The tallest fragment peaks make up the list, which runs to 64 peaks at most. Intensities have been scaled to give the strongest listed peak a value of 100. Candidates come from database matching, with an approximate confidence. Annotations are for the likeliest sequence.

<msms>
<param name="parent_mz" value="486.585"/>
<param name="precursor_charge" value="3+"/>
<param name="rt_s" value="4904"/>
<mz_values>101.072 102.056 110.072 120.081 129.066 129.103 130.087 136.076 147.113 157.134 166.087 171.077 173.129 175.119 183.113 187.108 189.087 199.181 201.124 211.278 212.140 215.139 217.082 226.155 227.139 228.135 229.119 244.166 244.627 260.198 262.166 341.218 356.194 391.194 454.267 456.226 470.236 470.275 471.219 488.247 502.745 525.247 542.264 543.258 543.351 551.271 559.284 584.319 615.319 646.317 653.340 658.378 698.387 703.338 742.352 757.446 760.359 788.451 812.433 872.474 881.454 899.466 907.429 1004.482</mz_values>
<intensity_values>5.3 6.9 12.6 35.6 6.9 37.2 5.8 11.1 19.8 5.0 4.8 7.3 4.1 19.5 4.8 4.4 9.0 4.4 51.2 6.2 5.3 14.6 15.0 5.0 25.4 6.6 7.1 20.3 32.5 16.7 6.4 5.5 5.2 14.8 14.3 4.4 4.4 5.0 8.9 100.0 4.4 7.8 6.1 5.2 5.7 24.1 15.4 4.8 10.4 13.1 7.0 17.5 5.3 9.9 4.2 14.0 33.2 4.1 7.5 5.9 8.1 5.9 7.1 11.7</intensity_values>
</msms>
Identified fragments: 102.056 -> immonium E, 120.081 -> immonium F, 175.119 -> y1, 189.087 -> SE-28 internal, 201.124 -> a2, 217.082 -> SE internal, 226.155 -> KP internal, 229.119 -> b2, 244.627 -> y4^2, 391.194 -> y3, 454.267 -> b4, 456.226 -> PPFGG internal, 470.236 -> y4-18, 470.275 -> KPPF internal, 471.219 -> y4-17, 488.247 -> y4, 502.745 -> y10^2, 543.258 -> PPFGGS internal, 551.271 -> y11^2, 559.284 -> y5, 615.319 -> y12^2, 646.317 -> y6, 698.387 -> b6, 703.338 -> y7, 742.352 -> y8-18, 760.359 -> y8, 812.433 -> b8, 881.454 -> b9-18, 899.466 -> b9, 907.429 -> y9, 1004.482 -> y10
Top hit: DLKPPFGGSAPSER
Confidence in the match: 0.99
Elemental formula: C64H100N18O21
Source protein: Alpha-1B-glycoprotein (A1BG, P04217)
Residues: 378-391

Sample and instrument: Derived from Homo sapiens. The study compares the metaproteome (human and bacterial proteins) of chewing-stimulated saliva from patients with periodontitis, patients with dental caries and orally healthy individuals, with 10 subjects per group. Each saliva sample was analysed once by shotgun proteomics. Experimental condition: material: stimulated saliva; extract: LysC and trypsin digest; method: nano-LC C18 reversed phase, Q Exactive HF, top12 DDA HCD. The experiment used HCD for fragmentation.